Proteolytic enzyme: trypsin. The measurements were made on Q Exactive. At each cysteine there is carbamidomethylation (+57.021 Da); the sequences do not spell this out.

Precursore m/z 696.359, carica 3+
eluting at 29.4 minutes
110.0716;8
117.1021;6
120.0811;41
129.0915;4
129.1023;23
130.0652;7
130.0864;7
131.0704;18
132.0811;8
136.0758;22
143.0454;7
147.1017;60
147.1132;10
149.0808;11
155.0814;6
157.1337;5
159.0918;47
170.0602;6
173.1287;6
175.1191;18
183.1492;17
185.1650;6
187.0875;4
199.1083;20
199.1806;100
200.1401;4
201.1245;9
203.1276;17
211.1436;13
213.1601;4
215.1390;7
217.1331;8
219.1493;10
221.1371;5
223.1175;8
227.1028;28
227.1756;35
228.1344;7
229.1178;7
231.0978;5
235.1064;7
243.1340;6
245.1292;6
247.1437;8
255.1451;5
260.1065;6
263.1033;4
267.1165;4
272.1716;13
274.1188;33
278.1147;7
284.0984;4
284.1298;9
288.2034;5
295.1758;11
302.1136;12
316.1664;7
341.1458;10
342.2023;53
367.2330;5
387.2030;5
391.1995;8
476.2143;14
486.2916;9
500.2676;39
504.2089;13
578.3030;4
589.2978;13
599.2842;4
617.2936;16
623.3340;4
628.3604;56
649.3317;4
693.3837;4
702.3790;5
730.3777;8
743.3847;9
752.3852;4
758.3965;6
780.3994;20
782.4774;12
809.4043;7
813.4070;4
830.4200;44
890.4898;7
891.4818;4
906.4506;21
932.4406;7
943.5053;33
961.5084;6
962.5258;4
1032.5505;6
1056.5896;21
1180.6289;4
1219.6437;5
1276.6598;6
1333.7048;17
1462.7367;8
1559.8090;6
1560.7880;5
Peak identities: nothing assigned
Likeliest peptide: not identified